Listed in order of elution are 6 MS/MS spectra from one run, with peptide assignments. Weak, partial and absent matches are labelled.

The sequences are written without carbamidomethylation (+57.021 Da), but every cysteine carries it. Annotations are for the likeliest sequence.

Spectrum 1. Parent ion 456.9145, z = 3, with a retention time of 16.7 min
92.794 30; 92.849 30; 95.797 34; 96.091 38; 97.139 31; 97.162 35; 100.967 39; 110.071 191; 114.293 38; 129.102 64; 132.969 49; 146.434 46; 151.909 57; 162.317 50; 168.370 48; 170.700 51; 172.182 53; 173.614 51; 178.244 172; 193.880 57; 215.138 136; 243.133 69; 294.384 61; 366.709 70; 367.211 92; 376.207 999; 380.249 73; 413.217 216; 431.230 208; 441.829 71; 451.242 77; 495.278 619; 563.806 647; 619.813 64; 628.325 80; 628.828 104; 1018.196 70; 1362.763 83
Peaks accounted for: 366.709: y7++; 431.230: y8++ +E; 495.278: y9++ +K; 563.806: y10++ +H; 376.207: y10+++; 628.325: y11++ +E; 243.133: b2 +LE; 619.813: y11-NH3++; 215.138: a2; 451.242: precursor-NH3+++; 110.071: H immonium; 628.828: y11++ isotope
Ranked matches:
1. LEHKETAAGRTR (90%)
Molecular formula: C56H97N21O19

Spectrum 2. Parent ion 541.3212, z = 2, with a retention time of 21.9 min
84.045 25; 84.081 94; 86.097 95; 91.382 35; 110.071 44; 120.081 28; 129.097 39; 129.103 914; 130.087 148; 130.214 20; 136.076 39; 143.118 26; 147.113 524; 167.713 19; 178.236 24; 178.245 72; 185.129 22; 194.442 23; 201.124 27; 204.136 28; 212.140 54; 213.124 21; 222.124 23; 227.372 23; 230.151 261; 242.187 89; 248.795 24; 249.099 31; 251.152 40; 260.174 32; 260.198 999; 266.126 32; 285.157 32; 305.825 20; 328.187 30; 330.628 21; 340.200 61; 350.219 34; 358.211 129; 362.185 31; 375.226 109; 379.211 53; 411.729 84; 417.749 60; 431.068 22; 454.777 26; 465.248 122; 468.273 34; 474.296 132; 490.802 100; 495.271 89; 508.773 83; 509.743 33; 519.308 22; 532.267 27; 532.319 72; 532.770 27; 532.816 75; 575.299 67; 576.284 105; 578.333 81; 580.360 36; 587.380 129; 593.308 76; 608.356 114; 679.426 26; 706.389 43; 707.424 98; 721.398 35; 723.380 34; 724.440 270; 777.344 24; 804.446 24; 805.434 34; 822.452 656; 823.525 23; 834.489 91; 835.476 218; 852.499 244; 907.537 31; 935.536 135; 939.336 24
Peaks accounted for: 147.113: y1 +K; 260.198: y2 +I; 375.226: y3 +D; 474.296: y4 +V; 587.380: y5 +L; 724.440: y6 +H; 852.499: y7 +Q; 490.802: y8++ +K; 230.151: b2 +TK; 358.211: b3 +Q; 495.271: b4 +H; 608.356: b5 +L; 707.424: b6 +V; 822.452: b7 +D; 411.729: b7++; 935.536: b8 +I; 468.273: b8++; 129.103: y1-H2O; 130.087: y1-NH3; 242.187: y2-H2O; 834.489: y7-H2O; 835.476: y7-NH3; 417.749: y7-H2O++; 212.140: b2-H2O; 213.124: b2-NH3; 340.200: b3-H2O; 804.446: b7-H2O; 580.360: a5; 679.426: a6; 907.537: a8; 532.319: precursor-H2O++; 532.816: precursor-NH3++; 251.152: internal-HL; 266.126: internal-QH; 328.187: internal-LVD; 350.219: internal-HLV; 379.211: internal-QHL; 465.248: internal-HLVD; 84.045: Q-NH3 immonium; 84.081: K-NH3 immonium; 86.097: L/I immonium; 110.071: H immonium
Ranked matches:
1. TKQHLVDIK (99%)
Molecular formula: C48H84N14O14

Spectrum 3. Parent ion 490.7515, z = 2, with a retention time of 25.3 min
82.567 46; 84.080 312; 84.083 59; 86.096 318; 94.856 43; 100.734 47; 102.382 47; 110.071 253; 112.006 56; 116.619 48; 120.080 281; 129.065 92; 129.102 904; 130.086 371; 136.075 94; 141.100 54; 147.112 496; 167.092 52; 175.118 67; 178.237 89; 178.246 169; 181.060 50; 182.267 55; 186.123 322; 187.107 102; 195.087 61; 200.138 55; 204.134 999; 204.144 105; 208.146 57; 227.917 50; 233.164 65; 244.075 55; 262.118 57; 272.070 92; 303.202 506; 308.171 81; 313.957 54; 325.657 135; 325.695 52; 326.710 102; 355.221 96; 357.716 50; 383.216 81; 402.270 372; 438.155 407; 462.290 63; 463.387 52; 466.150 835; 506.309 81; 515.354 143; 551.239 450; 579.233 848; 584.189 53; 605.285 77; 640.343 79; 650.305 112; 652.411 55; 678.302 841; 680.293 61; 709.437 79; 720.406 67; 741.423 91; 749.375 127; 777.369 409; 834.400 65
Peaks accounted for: 147.112: y1 +K; 204.134: y2 +G; 303.202: y3 +V; 402.270: y4 +V; 515.354: y5 +I; 652.411: y6 +H; 326.710: y6++; 709.437: y7 +G; 355.221: y7++; 272.070: b2 +(pyro)-QC; 466.150: b4 +GH; 579.233: b5 +I; 678.302: b6 +V; 777.369: b7 +V; 129.102: y1-H2O; 130.086: y1-NH3; 186.123: y2-H2O; 187.107: y2-NH3; 244.075: a2; 438.155: a4; 551.239: a5; 650.305: a6; 749.375: a7; 167.092: internal-GH-CO; 195.087: internal-GH; 308.171: internal-GHI; 84.080: K-NH3 immonium; 86.096: L/I immonium; 110.071: H immonium
Ranked matches:
1. (pyro)-QCGHIVVGK (99%)
Molecular formula: C42H69N13O12S

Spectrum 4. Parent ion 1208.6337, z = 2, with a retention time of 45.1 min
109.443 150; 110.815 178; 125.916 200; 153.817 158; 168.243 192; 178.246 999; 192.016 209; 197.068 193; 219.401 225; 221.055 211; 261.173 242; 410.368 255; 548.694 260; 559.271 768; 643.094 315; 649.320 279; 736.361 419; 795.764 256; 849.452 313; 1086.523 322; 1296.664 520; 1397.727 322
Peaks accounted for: 559.271: y5; 1086.523: y10; 1296.664: y12 +PI; 1397.727: y13 +T; 736.361: b7; 849.452: b8 +I
Ranked matches:
1. VAEALHDIVATPISPELTPADEK (90%)
Molecular formula: C107H174N26O37

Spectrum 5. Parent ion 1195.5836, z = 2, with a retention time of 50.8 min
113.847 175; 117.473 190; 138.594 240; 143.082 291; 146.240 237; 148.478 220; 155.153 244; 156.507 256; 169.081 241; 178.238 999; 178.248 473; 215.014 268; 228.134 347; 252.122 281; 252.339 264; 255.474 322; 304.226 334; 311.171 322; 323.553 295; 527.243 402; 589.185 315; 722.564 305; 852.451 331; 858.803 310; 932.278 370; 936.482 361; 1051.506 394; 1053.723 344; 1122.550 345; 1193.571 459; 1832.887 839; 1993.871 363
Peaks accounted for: 936.482: y9; 1051.506: y10 +D; 1122.550: y11 +A; 1193.571: y12 +A; 1832.887: y19; 311.171: internal-APAA; 527.243: internal-PAAATD
Ranked matches:
1. VMAQGAPAAATDLAADFANGELTGK (60%)
2. none of these (40%)

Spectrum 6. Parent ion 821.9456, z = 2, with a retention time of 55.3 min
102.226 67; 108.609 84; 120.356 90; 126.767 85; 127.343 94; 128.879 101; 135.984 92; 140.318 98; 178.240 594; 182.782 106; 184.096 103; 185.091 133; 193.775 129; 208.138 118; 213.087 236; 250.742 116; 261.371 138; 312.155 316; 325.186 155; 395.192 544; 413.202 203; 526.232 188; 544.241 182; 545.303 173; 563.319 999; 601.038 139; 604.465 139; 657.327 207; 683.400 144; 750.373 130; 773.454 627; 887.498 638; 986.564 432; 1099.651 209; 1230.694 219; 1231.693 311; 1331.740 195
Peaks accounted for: 563.319: y5; 773.454: y7 +PL; 887.498: y8 +N; 986.564: y9 +V; 1099.651: y10 +L; 1230.694: y11 +M; 1331.740: y12 +T; 213.087: b2 +DP; 312.155: b3 +V; 413.202: b4 +T; 544.241: b5 +M; 657.327: b6 +L; 545.303: y5-H2O; 395.192: b4-H2O; 526.232: b5-H2O; 185.091: a2; 325.186: internal-NPL; 1231.693: y11 isotope
Ranked matches:
1. DPVTMLVNPLPATFK (99%)
Molecular formula: C76H123N17O21S

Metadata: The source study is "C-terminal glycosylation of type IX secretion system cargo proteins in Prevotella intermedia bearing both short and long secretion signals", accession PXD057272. Species: Prevotella intermedia ATCC 25611 = DSM 20706. Anaerobic culture 24 h; membrane, vesicle and culture fluid fractions; partial TFMS deglycosylation; SDS-PAGE into 12 gel segments, in-gel trypsin digestion; nanoLC-MS/MS on Orbitrap Fusion Lumos with FAIMS (-25/-45 V), HCD and targeted CID. Recorded for this sample: strain: ATCC 25611; medium: brain-heart infusion and tryptic soy broth with hemin, vitamin K and cysteine; time: 24 h growth. Proteins were digested with trypsin. Mass spectrometer Orbitrap Fusion Lumos, fragmentation HCD.